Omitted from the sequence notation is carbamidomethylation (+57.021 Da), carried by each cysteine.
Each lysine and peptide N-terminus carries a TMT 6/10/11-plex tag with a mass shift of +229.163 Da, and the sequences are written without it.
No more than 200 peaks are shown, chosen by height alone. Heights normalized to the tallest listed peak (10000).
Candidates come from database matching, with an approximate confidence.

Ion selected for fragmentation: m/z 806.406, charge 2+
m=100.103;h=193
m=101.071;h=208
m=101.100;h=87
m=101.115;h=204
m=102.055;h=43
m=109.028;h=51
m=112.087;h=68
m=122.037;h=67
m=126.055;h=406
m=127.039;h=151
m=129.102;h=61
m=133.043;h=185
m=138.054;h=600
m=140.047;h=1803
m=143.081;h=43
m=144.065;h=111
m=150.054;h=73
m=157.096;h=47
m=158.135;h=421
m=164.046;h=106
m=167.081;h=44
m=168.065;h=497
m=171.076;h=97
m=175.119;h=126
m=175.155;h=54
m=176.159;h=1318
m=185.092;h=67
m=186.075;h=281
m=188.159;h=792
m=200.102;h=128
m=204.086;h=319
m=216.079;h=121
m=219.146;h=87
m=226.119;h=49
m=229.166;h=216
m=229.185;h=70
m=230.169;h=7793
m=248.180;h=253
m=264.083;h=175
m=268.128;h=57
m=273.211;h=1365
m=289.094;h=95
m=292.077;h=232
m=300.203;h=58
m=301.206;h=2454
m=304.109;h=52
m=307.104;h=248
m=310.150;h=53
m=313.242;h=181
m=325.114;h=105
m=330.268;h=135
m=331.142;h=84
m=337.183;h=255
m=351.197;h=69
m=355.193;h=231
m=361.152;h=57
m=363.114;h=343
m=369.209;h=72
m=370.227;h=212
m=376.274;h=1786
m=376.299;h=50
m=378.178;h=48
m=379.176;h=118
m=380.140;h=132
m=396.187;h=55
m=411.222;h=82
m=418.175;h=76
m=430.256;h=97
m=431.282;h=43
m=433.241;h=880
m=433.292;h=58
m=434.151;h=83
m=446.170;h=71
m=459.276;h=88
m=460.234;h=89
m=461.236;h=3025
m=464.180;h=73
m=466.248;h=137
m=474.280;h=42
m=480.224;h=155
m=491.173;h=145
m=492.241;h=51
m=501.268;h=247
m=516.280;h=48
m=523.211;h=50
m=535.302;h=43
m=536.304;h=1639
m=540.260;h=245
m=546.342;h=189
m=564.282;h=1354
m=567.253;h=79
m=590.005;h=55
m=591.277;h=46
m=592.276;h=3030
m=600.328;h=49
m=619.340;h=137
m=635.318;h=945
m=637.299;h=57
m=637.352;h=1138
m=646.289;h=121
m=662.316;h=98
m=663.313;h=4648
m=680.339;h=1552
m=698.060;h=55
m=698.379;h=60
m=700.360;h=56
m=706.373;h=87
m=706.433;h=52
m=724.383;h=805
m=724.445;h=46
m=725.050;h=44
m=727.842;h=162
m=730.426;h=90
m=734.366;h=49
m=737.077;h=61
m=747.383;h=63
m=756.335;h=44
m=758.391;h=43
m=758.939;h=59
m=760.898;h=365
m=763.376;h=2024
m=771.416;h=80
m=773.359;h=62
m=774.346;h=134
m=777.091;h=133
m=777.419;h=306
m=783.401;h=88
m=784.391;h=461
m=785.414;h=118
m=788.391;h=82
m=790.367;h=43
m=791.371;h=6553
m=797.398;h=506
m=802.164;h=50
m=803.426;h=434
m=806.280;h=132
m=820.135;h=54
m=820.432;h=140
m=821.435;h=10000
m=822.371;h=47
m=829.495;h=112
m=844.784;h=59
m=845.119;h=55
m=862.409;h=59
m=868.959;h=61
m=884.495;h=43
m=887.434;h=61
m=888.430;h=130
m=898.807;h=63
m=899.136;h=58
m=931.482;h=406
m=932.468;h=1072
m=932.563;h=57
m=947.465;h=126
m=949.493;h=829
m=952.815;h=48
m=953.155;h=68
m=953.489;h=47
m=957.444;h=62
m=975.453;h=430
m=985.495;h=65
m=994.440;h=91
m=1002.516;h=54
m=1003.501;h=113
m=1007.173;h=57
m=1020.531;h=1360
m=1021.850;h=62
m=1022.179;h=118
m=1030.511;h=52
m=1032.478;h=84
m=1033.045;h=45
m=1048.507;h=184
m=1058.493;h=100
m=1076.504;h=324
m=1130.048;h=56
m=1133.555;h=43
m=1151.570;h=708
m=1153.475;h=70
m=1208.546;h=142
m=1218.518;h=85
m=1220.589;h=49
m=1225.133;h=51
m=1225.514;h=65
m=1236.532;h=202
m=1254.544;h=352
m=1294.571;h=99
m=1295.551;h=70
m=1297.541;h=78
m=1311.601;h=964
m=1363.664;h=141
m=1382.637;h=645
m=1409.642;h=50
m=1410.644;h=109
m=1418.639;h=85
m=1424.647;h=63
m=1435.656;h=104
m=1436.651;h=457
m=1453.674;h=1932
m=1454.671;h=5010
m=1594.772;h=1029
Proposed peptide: ACMAQPSTCK
Assignment confidence: 99%
Modifications: only the fixed ones | Backbone bonds with an ion: 9 of 9 | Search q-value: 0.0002 | From protein: Uncharacterized protein (NEMVEDRAFT_v1g177334, A7RFX6) | Residues: 185-194 | Species: Nematostella vectensis | Precursor neutral mass: 1610.797 Da
Ion assignments: y5 (821.435), cleaved tag (230.169), b5 (791.371), b4 (663.313), b3 (592.276), b2 (461.236), b1 (301.206), a5 (763.376), y1 (376.274), y2 (536.304), a1 (273.211), y7 (1020.531), a3 (564.282), y3 (637.352), y6-NH3 (932.468), y9 (1311.601), a4 (635.318), a2 (433.241), y6 (949.493), y4 (724.383), y8 (1151.570), parent-H2O(2+) (797.398), y5-H2O (803.426), b7 (975.453), y6-H2O (931.482), internal-CMA (363.114), b8 (1076.504), internal-CM (292.077), imm(Q) (101.071), b9 (1236.532), imm(C(cam)) (133.043), a8 (1048.507), internal-CM-CO (264.083), internal-CMAQ (491.173), a9 (1208.546), y3-H2O (619.340), y6-H2O(2+) (466.248), b5-NH3 (774.346), b6 (888.430), internal-AQ (200.102), a7 (947.465), y7-NH3 (1003.501), b8-H2O (1058.493), y9-NH3 (1294.571), y4-H2O (706.373), b9-H2O (1218.518), internal-MAQ (331.142), y5(2+) (411.222), internal-PSTC (446.170), internal-PS (185.092), b5-H2O (773.359), b7-H2O (957.444), y7-H2O (1002.516), internal-QP (226.119), internal-PS-CO (157.096), internal-PS-H2O (167.081), y8-H2O (1133.555)

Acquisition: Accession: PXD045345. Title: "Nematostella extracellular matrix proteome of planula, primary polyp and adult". The sample derives from Nematostella vectensis. Sample conditions: material: decellularized mesoglea (extracellular matrix). The protease here was trypsin. The instrument in this experiment was Q Exactive.